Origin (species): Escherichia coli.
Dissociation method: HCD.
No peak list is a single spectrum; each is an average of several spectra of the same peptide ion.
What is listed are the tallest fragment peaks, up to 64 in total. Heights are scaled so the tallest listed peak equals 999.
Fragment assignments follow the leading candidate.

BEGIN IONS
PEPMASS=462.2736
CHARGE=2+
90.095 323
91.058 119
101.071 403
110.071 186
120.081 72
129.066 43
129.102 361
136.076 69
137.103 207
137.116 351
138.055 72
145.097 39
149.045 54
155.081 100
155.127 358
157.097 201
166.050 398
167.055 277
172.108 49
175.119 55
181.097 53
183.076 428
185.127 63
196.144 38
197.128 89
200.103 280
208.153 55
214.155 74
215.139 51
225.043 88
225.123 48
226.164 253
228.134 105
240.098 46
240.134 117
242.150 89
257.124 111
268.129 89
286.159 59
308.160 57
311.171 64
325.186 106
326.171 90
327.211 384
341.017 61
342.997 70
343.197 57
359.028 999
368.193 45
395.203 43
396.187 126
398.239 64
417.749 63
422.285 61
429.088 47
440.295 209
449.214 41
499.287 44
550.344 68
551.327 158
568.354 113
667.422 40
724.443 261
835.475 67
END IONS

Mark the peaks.
* 155.127 = y1 +K(+8)
* 226.164 = y2 +A
* 327.211 = y3 +T
* 440.295 = y4 +L
* 568.354 = y5 +Q
* 667.422 = y6 +V
* 724.443 = y7 +G
* 200.103 = b2 +AQ
* 257.124 = b3 +G
* 137.116 = y1-H2O
* 208.153 = y2-H2O
* 422.285 = y4-H2O
* 550.344 = y5-H2O
* 551.327 = y5-NH3
* 835.475 = y8-NH3
* 417.749 = y8-H2O²⁺
* 183.076 = b2-NH3
* 240.098 = b3-NH3
* 172.108 = a2
* 325.186 = QLT-H2O internal
* 343.197 = QLT internal
* 398.239 = GVQL internal
* 101.071 = Q immonium

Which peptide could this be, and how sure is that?
AQGVQLTAK(+8), probability 99%

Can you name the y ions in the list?
y1, y2, y3, y4, y5, y6 and y7.

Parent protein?
Outer membrane protein A (ompA, P0A910), residues 95 to 103.

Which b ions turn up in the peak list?
b2 and b3.